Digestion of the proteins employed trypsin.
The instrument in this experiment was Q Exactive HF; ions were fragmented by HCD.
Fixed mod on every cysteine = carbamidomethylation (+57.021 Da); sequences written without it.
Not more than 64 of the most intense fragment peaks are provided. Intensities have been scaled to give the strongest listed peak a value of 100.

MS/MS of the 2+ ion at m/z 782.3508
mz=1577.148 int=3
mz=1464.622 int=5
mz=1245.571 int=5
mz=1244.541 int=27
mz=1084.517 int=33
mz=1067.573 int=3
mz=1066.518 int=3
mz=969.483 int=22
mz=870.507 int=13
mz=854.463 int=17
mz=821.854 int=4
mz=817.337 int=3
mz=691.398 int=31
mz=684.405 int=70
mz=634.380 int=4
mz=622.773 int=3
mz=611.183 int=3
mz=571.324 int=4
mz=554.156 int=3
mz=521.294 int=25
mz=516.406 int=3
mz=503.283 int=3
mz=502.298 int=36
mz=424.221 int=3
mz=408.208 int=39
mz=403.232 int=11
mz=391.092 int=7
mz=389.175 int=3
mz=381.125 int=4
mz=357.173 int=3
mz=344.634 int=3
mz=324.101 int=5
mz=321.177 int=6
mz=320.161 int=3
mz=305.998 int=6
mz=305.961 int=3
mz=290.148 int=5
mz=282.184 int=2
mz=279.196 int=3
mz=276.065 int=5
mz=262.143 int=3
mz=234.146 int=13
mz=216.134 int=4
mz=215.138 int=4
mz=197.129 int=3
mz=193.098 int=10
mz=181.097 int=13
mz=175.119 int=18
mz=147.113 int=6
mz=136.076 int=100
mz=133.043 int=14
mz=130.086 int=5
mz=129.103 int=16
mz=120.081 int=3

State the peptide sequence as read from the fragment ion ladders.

For the precursor at m/z 782.3508 in charge state 2+, the neutral mass is 1562.687 Da.

y series, read from the C-terminus, beginning at water plus a proton (19.018):
y1 147.113: +128.095 = K
y2 234.146: +87.033 = S
y3 321.177: +87.031 = S
y4 408.208: +87.031 = S
y5 521.294: +113.086 = L/I
y6 634.380: +113.086 = L/I
y7 691.398: +57.018 = G
y8 854.463: +163.065 = Y
y9 969.483: +115.020 = D
y10 1084.517: +115.034 = D
y11 1244.541: +160.024 = C(+57.02)
y13 1464.622: +220.081 = a gap that fits G + Y (order open)
Mass difference, last y ion to MH+: 99.07 = V

That gives V{220.081}CDDYGLLSSSK; these steps do not settle the rest. L is written for L/I.

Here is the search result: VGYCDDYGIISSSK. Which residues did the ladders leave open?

Gap 220.081 -> GY (220.085)
Total: 1562.692 Da calculated, 1562.687 Da from the precursor.

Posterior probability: 99%
Interpreted peaks: 129.10 -> a2 | 130.09 -> y1-NH3 | 133.04 -> immonium C(cam) | 136.08 -> immonium Y | 147.11 -> y1 | 216.13 -> y2-H2O | 234.15 -> y2 | 276.07 -> internal CD | 320.16 -> b3 | 321.18 -> y3 | 324.10 -> internal YC | 381.13 -> internal GYC | 391.09 -> internal CDD | 408.21 -> y4 | 503.28 -> y5-H2O | 521.29 -> y5 | 554.16 -> internal YCDD | 622.77 -> y11++ | 634.38 -> y6 | 691.40 -> y7 | 854.46 -> y8 | 969.48 -> y9 | 1066.52 -> y10-H2O | 1084.52 -> y10 | 1244.54 -> y11 | 1464.62 -> y13